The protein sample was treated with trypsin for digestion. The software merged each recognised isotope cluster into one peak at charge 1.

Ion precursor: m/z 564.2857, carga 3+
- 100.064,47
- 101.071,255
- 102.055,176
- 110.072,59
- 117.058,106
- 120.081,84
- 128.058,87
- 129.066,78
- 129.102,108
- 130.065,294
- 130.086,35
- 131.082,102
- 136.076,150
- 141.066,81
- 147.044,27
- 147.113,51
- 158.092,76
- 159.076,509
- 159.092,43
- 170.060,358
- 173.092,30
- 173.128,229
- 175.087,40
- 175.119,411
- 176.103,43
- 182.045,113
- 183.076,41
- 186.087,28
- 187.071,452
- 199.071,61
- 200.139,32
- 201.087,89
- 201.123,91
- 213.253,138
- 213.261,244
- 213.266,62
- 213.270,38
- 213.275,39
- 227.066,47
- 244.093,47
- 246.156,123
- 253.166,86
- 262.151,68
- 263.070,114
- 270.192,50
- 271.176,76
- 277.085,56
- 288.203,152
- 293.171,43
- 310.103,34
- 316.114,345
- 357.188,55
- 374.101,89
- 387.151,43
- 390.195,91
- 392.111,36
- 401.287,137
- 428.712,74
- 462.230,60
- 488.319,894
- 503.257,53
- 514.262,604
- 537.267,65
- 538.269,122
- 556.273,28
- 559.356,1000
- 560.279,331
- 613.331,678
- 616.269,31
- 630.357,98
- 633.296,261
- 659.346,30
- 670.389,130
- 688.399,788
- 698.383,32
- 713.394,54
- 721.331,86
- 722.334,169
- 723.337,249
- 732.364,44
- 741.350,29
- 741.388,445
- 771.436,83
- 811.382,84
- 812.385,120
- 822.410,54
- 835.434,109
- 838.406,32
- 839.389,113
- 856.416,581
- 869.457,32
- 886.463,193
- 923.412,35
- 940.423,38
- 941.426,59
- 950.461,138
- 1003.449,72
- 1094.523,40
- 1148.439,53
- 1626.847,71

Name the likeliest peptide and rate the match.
{"IREDVQDM(ox)EASLLR": "99%"}

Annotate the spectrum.
101.07 is immonium Q, 102.06 is immonium E, 131.08 is internal AS-CO, 141.07 is internal AS-H2O, 158.09 is y1-NH3, 159.08 is internal AS, 173.09 is internal EA-CO, 173.13 is internal SL-CO, 175.12 is y1, 183.08 is internal EA-H2O, 201.09 is internal EA, 201.12 is internal SL, 244.09 is internal QD, 253.17 is b2-NH3, 263.07 is internal DM(ox), 270.19 is b2, 271.18 is y2-NH3, 277.09 is internal M(ox)E, 288.20 is y2, 374.10 is internal DM(ox)E-H2O, 392.11 is internal DM(ox)E, 401.29 is y3, 428.71 is b7++, 488.32 is y4, 514.26 is b4, 559.36 is y5, 613.33 is b5, 670.39 is y6-H2O, 688.40 is y6, 713.39 is a6, 741.39 is b6, 771.44 is y7-CH4SO, 835.43 is y7, 838.41 is b7-H2O, 839.39 is b7-NH3, 856.42 is b7, 886.46 is y8-CH4SO, 950.46 is y8, 1003.45 is b8

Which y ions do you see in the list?
y1, y2, y3, y4, y5, y6, y7 and y8.

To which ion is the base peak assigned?
Peak m/z 559.356 -> y5: the last 5 residues (ASLLR), charge 1+.

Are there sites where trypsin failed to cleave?
The enzyme failed to cut after R2, giving a count of 1.